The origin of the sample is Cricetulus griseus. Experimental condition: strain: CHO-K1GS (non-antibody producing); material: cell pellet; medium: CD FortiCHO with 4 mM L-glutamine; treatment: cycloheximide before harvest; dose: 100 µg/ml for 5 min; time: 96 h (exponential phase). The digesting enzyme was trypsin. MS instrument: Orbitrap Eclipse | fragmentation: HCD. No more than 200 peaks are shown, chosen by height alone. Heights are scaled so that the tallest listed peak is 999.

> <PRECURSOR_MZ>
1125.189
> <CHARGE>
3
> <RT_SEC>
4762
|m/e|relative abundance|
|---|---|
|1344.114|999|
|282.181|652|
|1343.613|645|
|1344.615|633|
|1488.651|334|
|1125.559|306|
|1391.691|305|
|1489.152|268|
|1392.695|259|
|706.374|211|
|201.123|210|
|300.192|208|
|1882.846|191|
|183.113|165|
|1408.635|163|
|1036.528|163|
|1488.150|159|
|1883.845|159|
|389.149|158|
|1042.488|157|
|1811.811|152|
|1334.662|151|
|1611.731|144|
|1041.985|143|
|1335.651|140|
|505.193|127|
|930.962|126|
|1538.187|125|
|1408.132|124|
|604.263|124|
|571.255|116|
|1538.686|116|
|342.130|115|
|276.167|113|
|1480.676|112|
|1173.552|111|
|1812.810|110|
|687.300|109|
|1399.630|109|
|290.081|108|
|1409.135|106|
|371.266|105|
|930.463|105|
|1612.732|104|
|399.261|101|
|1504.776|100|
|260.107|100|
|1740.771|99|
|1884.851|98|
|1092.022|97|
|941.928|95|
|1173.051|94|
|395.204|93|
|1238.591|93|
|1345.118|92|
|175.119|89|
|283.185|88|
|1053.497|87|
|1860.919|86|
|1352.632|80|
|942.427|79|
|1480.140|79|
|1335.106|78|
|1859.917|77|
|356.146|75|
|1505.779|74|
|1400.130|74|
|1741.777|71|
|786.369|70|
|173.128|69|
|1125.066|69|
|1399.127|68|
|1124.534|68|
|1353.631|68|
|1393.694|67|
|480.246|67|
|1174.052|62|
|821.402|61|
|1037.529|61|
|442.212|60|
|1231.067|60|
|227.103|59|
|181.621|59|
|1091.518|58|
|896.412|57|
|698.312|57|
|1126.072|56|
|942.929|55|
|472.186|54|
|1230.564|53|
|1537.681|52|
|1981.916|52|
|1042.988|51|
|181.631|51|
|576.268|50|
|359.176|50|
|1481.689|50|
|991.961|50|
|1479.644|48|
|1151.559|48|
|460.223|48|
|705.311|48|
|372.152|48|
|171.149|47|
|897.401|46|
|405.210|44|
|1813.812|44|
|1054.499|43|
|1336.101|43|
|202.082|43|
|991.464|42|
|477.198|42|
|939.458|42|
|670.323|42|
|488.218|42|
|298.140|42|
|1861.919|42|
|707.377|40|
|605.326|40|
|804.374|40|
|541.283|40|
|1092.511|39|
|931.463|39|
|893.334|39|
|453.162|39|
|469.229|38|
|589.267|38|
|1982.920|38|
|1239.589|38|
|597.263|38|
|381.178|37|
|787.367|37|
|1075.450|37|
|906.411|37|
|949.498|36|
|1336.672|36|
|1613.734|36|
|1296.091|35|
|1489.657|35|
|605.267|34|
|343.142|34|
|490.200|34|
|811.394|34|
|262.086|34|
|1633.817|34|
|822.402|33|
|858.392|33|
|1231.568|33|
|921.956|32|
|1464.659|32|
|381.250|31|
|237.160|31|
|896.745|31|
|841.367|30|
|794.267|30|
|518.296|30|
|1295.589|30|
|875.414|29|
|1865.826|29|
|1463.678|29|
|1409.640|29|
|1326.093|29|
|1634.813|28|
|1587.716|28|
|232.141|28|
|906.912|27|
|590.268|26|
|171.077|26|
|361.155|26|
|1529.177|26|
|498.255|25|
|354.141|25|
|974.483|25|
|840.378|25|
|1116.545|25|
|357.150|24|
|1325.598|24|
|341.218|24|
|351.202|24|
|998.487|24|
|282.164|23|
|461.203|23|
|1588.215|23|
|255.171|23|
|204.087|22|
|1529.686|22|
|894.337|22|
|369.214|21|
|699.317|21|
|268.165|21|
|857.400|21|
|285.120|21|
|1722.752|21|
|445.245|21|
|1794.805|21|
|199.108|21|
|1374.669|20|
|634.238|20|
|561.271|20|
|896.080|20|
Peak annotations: 173.13 is a2; 175.12 is y1; 183.11 is b2-H2O; 199.11 is internal EP-CO; 201.12 is b2; 227.10 is internal EP; 260.11 is internal VC(cam); 262.09 is internal C(cam)E-CO; 276.17 is y2; 282.18 is b3-H2O; 283.19 is b3-H2O isotope; 290.08 is internal C(cam)E; 300.19 is b3; 342.13 is internal PED; 356.15 is internal EPE; 357.15 is internal EPE isotope; 359.18 is internal VVC(cam); 371.27 is a4; 381.25 is b4-H2O; 389.15 is internal VC(cam)E; 399.26 is b4; 405.21 is y3; 460.22 is internal TVVC(cam); 488.22 is internal VVC(cam)E; 505.19 is internal PEDY; 518.30 is y4; 541.28 is b5-H2O; 604.26 is internal PEDYV; 605.27 is internal PEDYV isotope; 605.33 is y5; 670.32 is b6-H2O; 705.31 is internal PEDYVT; 706.37 is y6; 707.38 is y6 isotope; 804.37 is y7-NH3; 821.40 is y7; 822.40 is y7 isotope; 896.41 is b8-H2O; 897.40 is y16-H2O 2+; 906.41 is y16 2+; 906.91 is y16 2+ isotope; 941.93 is y17 2+; 942.43 is y17 2+ isotope; 942.93 is y17 2+ 2nd isotope; 949.50 is y8; 991.46 is y18 2+; 991.96 is y18 2+ isotope; 1036.53 is y9; 1037.53 is y9 isotope; 1041.99 is y19 2+; 1042.49 is y19 2+ isotope; 1042.99 is y19 2+ 2nd isotope; 1091.52 is y20 2+; 1092.02 is y20 2+ isotope; 1151.56 is y10; 1173.05 is y21 2+; 1173.55 is y21 2+ isotope; 1174.05 is y21 2+ 2nd isotope; 1230.56 is y22 2+; 1231.07 is y22 2+ isotope; 1231.57 is y22 2+ 2nd isotope; 1238.59 is y11; 1239.59 is y11 isotope; 1325.60 is b24-H2O 2+; 1326.09 is b24-H2O 2+ isotope; 1335.11 is y24-NH3 2+; 1343.61 is y24 2+; 1344.11 is y24 2+ isotope; 1344.62 is y24 2+ 2nd isotope; 1345.12 is y24 2+ 3rd isotope; 1352.63 is y12; 1353.63 is y12 isotope; 1399.13 is y25-H2O 2+; 1399.63 is y25-H2O 2+ isotope; 1400.13 is y25-H2O 2+ 2nd isotope; 1408.13 is y25 2+; 1408.64 is y25 2+ isotope; 1409.14 is y25 2+ 2nd isotope; 1409.64 is y25 2+ 3rd isotope; 1479.64 is y26-NH3 2+; 1480.14 is y26-NH3 2+ isotope; 1488.15 is y26 2+; 1488.65 is y26 2+ isotope; 1489.15 is y26 2+ 2nd isotope; 1489.66 is y26 2+ 3rd isotope; 1529.18 is y27-NH3 2+; 1529.69 is y27-NH3 2+ isotope; 1537.68 is y27 2+; 1538.19 is y27 2+ isotope; 1538.69 is y27 2+ 2nd isotope; 1611.73 is y14; 1612.73 is y14 isotope; 1613.73 is y14 2nd isotope; 1722.75 is y15-H2O; 1740.77 is y15; 1741.78 is y15 isotope; 1811.81 is y16; 1812.81 is y16 isotope; 1813.81 is y16 2nd isotope; 1865.83 is y17-NH3; 1882.85 is y17; 1883.85 is y17 isotope; 1884.85 is y17 2nd isotope; 1981.92 is y18; 1982.92 is y18 isotope
Plausible peptides:
* VTVVC(cam)EPEDYVTVAAEMQNSDSKDTSLETR (confidence 99%)
PTMs: carbamidomethylation on C5 | Formula: C139H225N37O56S2 | Calculated monoisotopic mass: 3372.5337 Da | Share of listed intensity explained: 69% | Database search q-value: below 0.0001 | From protein: Bifunctional purine biosynthesis protein ATIC (Atic, G3I1V4) | Protein's organism: Cricetulus griseus | Observed mass: 3372.545 Da | Order not shown by the fragments: V1-T2, P7-E8, M17-Q18
Looks chimeric with: SNTSPEELGPLANQLTSDYGR, charge 2, m/z 1125.04; its peaks: 202.08 is b2; 232.14 is y2; 395.20 is y3; 597.26 is y5; 698.31 is y6; 811.39 is y7; 939.46 is y8; 1053.50 is y9; 1124.53 is y10; 1391.69 is y13; 1504.78 is y14; 1633.82 is y15; 1859.92 is y17